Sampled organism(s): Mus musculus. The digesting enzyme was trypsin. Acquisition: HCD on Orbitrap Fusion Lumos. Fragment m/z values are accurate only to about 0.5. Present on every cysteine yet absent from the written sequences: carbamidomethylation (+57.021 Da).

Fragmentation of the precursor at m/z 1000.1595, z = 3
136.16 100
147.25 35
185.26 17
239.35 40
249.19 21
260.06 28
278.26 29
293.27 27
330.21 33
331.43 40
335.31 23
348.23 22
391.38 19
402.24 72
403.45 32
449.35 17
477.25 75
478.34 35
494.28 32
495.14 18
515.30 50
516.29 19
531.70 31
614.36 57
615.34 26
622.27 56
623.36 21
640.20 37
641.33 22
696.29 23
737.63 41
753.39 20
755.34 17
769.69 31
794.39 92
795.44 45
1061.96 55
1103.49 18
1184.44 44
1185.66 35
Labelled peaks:
m/z 136.16: imm(Y)
m/z 147.25: y1
m/z 239.35: b2
m/z 249.19: b4-H2O++
m/z 260.06: y2
m/z 331.43: y3
m/z 402.24: b3
m/z 494.28: y4
m/z 515.30: b4
m/z 516.29: b4 13C
m/z 531.70: b9++
m/z 614.36: b5
m/z 615.34: b5 13C
m/z 622.27: y5
m/z 696.29: b12-H2O++ or b12-NH3++
m/z 737.63: y6
m/z 769.69: b13++
m/z 794.39: y7
m/z 1184.44: y10
Best match: THYIVGYNLPSYEYLYNLGDQYALK at M+1
Confidence: 65%
Could also be: THYIVGYNLPSYEYLYN(deam)LGDQYALK - 15%; anything else - 20%
A deamidated peptide is hard to tell from a heavier isotope of the unmodified one.
Observed mass: 2997.457 Da (M+1 peak)